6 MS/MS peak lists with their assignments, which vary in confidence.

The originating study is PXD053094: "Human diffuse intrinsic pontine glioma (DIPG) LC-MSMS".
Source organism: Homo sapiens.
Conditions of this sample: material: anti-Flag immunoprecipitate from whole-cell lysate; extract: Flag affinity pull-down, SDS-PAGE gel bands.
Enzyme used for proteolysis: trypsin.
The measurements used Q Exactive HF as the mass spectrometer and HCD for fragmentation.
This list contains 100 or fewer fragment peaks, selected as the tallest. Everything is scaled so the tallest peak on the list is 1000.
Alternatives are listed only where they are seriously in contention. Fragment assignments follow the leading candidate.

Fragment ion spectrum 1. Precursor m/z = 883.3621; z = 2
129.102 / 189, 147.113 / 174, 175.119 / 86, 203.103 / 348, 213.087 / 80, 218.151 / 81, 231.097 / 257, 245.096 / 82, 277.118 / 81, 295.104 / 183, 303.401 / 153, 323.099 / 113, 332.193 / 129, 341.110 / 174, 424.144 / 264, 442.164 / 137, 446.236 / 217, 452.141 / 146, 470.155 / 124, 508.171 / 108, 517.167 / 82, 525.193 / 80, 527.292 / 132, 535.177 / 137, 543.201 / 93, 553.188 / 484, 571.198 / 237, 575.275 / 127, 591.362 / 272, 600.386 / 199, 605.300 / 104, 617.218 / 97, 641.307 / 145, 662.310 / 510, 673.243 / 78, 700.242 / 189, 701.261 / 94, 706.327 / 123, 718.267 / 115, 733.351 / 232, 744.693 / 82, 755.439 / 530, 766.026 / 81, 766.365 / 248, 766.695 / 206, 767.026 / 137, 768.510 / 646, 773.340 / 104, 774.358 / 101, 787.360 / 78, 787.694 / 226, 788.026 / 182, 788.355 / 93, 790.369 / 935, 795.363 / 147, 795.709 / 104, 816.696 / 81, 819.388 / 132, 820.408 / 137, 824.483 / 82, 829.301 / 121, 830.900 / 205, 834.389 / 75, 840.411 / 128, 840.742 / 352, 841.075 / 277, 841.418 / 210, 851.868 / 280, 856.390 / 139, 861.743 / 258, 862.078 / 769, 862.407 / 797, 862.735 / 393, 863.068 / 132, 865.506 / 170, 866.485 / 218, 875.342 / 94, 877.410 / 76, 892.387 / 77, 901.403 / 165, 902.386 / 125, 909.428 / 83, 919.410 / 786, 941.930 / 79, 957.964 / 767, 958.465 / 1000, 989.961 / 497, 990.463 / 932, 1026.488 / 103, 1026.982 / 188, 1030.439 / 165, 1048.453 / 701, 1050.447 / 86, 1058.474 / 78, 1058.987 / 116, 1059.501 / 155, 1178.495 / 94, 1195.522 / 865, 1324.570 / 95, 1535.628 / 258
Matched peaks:
ion	m/z
y1	147.113
y2	218.151
y3	332.193
y4	446.236
y5	575.275
y6	662.310
y7	733.351
y8	790.369
y9	919.410
y10	1048.453
y11	1195.522
y12	1324.570
y15	1535.628
b2	231.097
b6	571.198
b7	718.267
y1-18	129.102
y8-17	773.340
y9-18	901.403
y9-17	902.386
y10-18	1030.439
y11-17	1178.495
b2-18	213.087
b5-18	424.144
b6-18	553.188
b8-18	829.301
a2	203.103
a6	543.201
internal-ED[-18.0106]GG	341.110
Rank 1: TED[-18.0106]GGEFEEGASENNAK
Conf.: 0.85
Other contenders: none in contention

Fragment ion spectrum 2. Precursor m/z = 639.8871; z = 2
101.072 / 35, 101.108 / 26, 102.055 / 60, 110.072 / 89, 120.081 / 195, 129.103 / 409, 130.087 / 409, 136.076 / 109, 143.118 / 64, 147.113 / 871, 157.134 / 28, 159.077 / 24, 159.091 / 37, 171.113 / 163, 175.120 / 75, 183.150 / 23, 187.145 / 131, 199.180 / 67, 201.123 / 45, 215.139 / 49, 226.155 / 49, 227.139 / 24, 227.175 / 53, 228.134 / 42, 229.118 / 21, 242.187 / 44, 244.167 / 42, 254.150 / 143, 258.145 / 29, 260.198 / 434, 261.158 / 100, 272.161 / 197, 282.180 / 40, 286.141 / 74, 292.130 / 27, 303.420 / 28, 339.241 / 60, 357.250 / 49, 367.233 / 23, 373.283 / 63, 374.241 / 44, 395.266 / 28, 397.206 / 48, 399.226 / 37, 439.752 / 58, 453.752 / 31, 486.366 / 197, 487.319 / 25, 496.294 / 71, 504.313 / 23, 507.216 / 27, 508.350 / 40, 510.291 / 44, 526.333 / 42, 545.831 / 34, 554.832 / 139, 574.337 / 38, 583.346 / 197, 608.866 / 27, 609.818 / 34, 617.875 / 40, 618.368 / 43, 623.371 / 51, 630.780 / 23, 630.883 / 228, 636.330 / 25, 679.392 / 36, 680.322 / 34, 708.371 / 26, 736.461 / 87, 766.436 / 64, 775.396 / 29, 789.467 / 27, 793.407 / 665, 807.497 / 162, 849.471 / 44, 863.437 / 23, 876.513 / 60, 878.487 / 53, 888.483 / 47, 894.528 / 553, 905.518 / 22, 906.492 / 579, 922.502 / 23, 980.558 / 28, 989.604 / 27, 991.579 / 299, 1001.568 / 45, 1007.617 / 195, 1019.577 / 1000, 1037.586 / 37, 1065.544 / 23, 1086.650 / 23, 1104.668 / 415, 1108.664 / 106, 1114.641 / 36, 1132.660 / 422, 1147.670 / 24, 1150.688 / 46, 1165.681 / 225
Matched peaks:
ion	m/z
y1	147.113
y2	260.198
y3	373.283
y4	486.366
y5	623.371
y6	736.461
y7	807.497
y8	894.528
y9	1007.617
y9^2+	504.313
y10	1108.664
y10^2+	554.832
y11	1165.681
y11^2+	583.346
b2	171.113
b3	272.161
b8	793.407
b9	906.492
b10	1019.577
b11	1132.660
y1-18	129.103
y1-17	130.087
y2-18	242.187
y8-18	876.513
y9-18	989.604
y10-18^2+	545.831
y11-18	1147.670
y11-18^2+	574.337
b3-18	254.150
b4-18	367.233
b8-18	775.396
b9-18	888.483
b10-18	1001.568
b11-18	1114.641
a2	143.118
a3	244.167
a10	991.579
a11	1104.668
prec-18^2+	630.883
internal-GT	159.077
internal-TL-28	187.145
internal-IL-28	199.180
internal-LS	201.123
internal-TL	215.139
internal-IL	227.175
imm K	101.108
Rank 1: LGTLSALDILIK + a sodium ion in place of a proton (+21.982 Da) (site open)
Conf.: 0.90
Other contenders: none in contention

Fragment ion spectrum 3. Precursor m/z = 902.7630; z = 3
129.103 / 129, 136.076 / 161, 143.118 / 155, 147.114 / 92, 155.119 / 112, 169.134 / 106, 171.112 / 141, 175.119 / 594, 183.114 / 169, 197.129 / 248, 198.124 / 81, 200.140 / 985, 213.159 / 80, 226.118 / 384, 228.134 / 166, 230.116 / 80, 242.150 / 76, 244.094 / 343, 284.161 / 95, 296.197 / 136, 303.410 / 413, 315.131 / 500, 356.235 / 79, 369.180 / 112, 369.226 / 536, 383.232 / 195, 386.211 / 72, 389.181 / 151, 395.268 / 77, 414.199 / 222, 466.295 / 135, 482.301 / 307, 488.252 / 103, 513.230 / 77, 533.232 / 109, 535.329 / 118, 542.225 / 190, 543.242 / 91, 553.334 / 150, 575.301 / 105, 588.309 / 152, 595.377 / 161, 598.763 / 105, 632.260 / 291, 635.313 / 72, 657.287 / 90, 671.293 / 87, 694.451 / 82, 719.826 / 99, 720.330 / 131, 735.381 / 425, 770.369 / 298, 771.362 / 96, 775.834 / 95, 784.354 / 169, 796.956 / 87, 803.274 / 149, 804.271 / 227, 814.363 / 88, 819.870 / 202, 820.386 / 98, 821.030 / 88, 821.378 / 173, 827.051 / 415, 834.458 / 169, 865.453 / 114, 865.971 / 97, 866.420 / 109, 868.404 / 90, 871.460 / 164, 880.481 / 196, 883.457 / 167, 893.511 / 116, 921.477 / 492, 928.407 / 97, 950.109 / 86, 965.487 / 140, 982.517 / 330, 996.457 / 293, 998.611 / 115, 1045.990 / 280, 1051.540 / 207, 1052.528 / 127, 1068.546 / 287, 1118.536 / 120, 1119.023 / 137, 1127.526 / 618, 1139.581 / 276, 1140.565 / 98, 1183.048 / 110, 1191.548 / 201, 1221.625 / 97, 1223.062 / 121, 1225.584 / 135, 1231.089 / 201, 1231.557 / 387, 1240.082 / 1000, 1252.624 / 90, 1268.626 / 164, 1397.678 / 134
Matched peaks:
ion	m/z
y1	175.119
y5	588.309
y6	735.381
y7	834.458
y8	921.477
y9	1068.546
y10	1139.581
y11	1268.626
y12	1397.678
y17^2+	996.457
y18^2+	1045.990
y19^2+	1127.526
y20^2+	1191.548
y21^2+	1240.082
y21^3+	827.051
b2	228.134
y3-17	386.211
y9-17	1051.540
y19-18^2+	1118.536
y19-17^2+	1119.023
y20-17^2+	1183.048
y21-18^2+	1231.089
y21-17^2+	1231.557
a2	200.140
internal-PQY	389.181
internal-GQVE	414.199
internal-PQYV	488.252
imm Y	136.076
Rank 1: NLPQYVSNELLEEAFSVFGQVER with a calcium ion in place of two protons (+37.947 Da) (unlocalised)
Conf.: 0.90
Other contenders: none in contention

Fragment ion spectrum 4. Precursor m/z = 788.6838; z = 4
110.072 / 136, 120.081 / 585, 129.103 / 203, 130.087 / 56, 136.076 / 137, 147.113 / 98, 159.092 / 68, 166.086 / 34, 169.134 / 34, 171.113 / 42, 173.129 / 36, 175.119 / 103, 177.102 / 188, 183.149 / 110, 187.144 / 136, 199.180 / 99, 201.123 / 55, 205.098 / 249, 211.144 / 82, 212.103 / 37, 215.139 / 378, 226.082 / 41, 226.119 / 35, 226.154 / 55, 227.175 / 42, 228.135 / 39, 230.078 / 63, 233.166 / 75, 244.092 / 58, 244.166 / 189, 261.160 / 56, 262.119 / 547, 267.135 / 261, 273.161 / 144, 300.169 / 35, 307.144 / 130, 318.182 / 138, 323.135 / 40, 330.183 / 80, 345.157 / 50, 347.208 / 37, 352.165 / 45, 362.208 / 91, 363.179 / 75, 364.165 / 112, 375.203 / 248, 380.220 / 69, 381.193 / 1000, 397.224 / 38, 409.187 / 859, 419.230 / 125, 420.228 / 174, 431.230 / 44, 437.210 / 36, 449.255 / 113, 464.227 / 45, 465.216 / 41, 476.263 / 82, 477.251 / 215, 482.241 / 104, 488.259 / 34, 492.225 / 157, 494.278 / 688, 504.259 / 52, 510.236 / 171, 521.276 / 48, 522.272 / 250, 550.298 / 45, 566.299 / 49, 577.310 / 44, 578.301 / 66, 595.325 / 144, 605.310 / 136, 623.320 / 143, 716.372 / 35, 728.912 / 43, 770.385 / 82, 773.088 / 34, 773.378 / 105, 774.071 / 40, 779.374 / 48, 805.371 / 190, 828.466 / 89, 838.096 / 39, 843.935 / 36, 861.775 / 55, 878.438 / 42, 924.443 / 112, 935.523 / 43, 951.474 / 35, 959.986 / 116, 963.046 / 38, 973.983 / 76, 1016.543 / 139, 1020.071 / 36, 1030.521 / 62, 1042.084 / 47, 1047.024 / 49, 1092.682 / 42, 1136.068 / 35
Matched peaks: no ion series assigned
Rank 1: none found

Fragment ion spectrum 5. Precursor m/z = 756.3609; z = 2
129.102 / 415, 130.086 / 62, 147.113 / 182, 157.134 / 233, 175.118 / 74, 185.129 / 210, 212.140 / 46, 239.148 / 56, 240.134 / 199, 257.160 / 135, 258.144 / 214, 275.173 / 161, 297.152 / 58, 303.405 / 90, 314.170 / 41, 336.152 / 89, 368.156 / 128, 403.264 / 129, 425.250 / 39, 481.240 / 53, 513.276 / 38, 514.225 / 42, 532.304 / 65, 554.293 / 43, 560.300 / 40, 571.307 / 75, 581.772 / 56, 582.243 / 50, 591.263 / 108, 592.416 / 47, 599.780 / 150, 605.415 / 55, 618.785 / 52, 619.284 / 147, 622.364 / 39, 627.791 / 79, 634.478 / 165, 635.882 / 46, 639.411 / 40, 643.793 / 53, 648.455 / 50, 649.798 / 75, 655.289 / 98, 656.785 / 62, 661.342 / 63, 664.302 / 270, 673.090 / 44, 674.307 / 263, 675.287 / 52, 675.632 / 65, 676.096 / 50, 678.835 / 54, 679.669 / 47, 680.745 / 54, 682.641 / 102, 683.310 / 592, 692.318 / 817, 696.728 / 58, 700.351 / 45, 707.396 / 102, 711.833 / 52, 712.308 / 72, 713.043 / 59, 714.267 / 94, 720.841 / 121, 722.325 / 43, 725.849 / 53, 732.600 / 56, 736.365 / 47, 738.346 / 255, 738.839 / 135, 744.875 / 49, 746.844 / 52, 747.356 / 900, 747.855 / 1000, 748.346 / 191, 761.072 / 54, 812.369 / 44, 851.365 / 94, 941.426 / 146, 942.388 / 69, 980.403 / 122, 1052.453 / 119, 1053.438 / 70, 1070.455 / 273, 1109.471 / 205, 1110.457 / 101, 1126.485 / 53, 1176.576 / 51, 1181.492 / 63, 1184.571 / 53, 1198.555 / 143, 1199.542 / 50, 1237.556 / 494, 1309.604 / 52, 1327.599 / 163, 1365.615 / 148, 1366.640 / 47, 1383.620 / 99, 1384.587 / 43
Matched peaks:
ion	m/z
y1	147.113
y2	275.173
y3	403.264
y4	532.304
y5	661.342
y6	812.369
y7	941.426
y8	1070.455
y9	1198.555
y9^2+	599.780
y10	1327.599
y10^2+	664.302
y11^2+	720.841
b2	185.129
b3	314.170
b5	571.307
b6	700.351
b7	851.365
b8	980.403
b9	1109.471
b10	1237.556
b10^2+	619.284
b11	1365.615
b11^2+	683.310
y1-18	129.102
y1-17	130.086
y2-18	257.160
y2-17	258.144
y8-18	1052.453
y8-17	1053.438
y9-17^2+	591.263
y10-18	1309.604
y10-18^2+	655.289
y11-18^2+	711.833
b5-17	554.293
b11-18^2+	674.307
a2	157.134
prec-18^2+	747.356
prec-17^2+	747.855
Rank 1: ALEKEEEEEKQK with a sodium ion in place of a proton (+21.982 Da); the site is not settled
Conf.: 0.90
Other contenders: none in contention

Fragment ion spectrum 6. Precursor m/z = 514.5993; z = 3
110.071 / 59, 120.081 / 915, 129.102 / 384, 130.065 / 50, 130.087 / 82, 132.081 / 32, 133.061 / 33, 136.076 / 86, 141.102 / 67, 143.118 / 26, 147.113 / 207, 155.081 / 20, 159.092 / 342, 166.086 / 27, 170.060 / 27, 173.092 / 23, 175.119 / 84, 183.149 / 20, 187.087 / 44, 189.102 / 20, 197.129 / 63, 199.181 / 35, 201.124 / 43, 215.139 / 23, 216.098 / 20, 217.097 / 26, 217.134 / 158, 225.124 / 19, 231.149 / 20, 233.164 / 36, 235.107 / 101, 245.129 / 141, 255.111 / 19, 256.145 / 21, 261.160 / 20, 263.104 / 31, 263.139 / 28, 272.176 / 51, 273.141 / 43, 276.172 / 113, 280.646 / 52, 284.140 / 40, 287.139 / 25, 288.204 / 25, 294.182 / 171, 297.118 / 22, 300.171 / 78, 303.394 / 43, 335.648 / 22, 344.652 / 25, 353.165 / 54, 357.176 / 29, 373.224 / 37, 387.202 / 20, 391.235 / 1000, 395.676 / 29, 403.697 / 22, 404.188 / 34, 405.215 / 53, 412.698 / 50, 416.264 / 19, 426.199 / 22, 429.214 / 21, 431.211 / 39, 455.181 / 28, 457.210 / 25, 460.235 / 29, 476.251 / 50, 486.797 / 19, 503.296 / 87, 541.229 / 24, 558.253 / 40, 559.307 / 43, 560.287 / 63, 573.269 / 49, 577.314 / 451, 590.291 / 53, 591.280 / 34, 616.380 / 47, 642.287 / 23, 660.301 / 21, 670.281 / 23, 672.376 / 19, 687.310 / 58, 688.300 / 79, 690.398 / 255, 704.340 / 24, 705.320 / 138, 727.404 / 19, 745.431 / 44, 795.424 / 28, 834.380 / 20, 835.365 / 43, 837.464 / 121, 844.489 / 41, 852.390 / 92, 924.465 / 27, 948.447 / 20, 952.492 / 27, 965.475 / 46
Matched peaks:
ion	m/z
y1	147.113
y2	294.182
y3	391.235
y4	577.314
y5	690.398
y6	837.464
y7	952.492
b2	276.172
b3	405.215
b4	476.251
b5	590.291
b6	705.320
b6^2+	353.165
b7	852.390
b8	965.475
y1-18	129.102
y1-17	130.087
y3-18	373.224
y4-18	559.307
y4-17	560.287
y4-17^2+	280.646
b3-18	387.202
b5-17	573.269
b5-17^2+	287.139
b6-18	687.310
b6-17	688.300
b6-17^2+	344.652
b7-18	834.380
b7-17	835.365
b8-17	948.447
internal-PF-28	217.134
internal-FL-28	233.164
internal-N[+0.9840]F-28	235.107
internal-PF	245.129
internal-WP-28	256.145
internal-FL	261.160
internal-N[+0.9840]F	263.104
internal-LW-28	272.176
internal-WP	284.140
internal-LW	300.171
internal-WPF	431.211
imm F	120.081
imm W	159.092
Rank 1: FKEANN[+0.9840]FLWPFK
Conf.: 0.85
Other contenders: FKEAN[+0.9840]NFLWPFK (prob. 0.15)
The fragments leave the site open.